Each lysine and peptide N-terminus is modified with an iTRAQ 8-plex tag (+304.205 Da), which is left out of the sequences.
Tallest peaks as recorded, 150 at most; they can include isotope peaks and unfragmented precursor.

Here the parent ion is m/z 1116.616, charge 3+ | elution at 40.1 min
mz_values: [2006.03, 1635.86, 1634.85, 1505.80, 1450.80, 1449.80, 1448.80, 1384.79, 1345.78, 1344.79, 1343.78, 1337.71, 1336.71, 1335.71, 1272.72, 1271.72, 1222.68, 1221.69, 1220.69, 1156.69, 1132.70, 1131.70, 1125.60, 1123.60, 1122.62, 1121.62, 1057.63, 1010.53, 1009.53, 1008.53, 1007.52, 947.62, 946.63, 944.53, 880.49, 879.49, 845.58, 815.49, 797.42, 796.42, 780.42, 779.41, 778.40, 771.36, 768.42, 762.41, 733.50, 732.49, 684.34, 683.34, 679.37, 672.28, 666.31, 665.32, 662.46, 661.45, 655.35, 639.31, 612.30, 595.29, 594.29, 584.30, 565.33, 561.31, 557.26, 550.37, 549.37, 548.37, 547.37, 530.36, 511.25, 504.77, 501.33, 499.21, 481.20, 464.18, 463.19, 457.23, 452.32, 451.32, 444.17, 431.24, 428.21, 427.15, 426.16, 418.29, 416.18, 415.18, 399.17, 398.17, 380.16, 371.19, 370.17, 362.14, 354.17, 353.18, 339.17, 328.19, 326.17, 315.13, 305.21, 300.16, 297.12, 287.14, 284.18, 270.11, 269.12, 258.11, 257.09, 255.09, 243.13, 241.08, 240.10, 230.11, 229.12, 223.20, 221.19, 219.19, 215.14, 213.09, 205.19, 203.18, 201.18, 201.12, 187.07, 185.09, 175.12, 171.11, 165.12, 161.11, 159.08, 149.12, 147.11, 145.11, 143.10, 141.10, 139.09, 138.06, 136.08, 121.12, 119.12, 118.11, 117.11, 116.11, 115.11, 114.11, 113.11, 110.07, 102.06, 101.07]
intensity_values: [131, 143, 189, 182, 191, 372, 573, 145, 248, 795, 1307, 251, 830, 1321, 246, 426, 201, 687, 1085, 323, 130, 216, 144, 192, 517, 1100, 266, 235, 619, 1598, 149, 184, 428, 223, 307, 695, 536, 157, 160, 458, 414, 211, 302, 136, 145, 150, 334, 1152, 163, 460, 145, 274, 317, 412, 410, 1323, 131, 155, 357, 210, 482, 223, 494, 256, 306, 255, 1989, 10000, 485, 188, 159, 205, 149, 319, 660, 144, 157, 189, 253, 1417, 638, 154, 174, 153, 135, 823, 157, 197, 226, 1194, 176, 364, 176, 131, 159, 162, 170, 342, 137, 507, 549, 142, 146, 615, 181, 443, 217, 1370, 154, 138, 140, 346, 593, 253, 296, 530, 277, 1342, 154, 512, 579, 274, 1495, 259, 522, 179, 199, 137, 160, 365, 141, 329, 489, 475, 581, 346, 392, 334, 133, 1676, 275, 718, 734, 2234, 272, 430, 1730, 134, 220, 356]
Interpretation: LM[+15.9949]GGTVELVDIGEQELPDGQTLALPK - 99%
Calculated monoisotopic mass: 3346.8155 Da; Explained intensity: 74%; Backbone bonds with an ion: 19 of 25; From protein: Carnosine dipeptidase 1 (A0A3Q1G7V7); Measured neutral mass: 3346.826 Da; Order not shown by the fragments: Q14-L16, P17-D18, G19-T21
Annotated peaks: 548.37 -> y2; 116.11 -> reporter; 549.37 -> y2 M+1; 113.11 -> reporter; 121.12 -> reporter; 1008.53 -> b7; 451.32 -> y1; 258.11 -> EQ internal; 661.45 -> y3; 1335.71 -> b10; 1343.78 -> y10; 398.17 -> PDGQ internal; 732.49 -> y4; 1121.62 -> b8; 1220.69 -> b9; 1336.71 -> b10 M+1; 418.29 -> b1; 1344.79 -> y10 M+1; 117.11 -> reporter; 118.11 -> reporter; 879.49 -> b6; 1221.69 -> b9 M+1; 444.17 -> GEQE internal; 1009.53 -> b7 M+1; 287.14 -> GQT internal; 240.10 -> EQ-H2O internal; 1448.80 -> b11; 845.58 -> y5; 187.07 -> GE internal; 1122.62 -> b8 M+1; 213.09 -> PD internal; 315.13 -> GEQ internal; 565.33 -> b2; 270.11 -> PDG internal; 114.11 -> reporter; 1271.72 -> b10-CH4SO; 780.42 -> b5; 662.46 -> y3 M+1; 1449.80 -> b11 M+1; 371.19 -> QEL internal; 612.30 -> PDGQTL internal; 101.07 -> imm Q; 328.19 -> LVD internal; 733.50 -> y4 M+1; 499.21 -> PDGQT internal; 880.49 -> b6 M+1; 229.12 -> VE internal; 119.12 -> reporter; 115.11 -> reporter; 201.12 -> TV internal; 550.37 -> y2 M+2; 452.32 -> y1 M+1; 230.11 -> QT internal; 1337.71 -> b10 M+2; 1345.78 -> y10 M+2; 1272.72 -> b10-CH4SO M+1; 1010.53 -> b7 M+2; 399.17 -> PDGQ internal M+1; 944.53 -> b7-CH4SO; 102.06 -> imm E; 269.12 -> GQT-H2O internal; 1131.70 -> y8; 1222.68 -> b9 M+2; 415.18 -> DIGE internal; 1450.80 -> b11 M+2; 1634.85 -> b13; 457.23 -> ELVD internal; 530.36 -> y2-H2O; 1505.80 -> b12; 185.09 -> PD-CO internal; 428.21 -> IGEQ internal; 353.18 -> QEL-H2O internal; 815.49 -> b6-CH4SO; 215.14 -> TL internal; 762.41 -> b5-H2O; 501.33 -> b2-CH4SO; 297.12 -> GEQ-H2O internal; 1384.79 -> b11-CH4SO; 679.37 -> b4; 1635.86 -> b13 M+1; 300.16 -> IGE internal; 159.08 -> GT internal; 243.13 -> EL internal; 326.17 -> LPD internal; 171.11 -> IG internal; 1132.70 -> y8 M+1

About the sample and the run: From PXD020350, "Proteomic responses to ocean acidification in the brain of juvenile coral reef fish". The material is from Acanthochromis polyacanthus. Conditions of this sample: material: whole brain; time: juvenile, 5 weeks old; extract: protein, tryptic peptides, SCX fractionated; mixed channels: control and elevated CO2 (short-term, long-term, inter-generational) for sensitive and tolerant parental phenotypes. The protease used was trypsin. Which instrument? Q Exactive HF.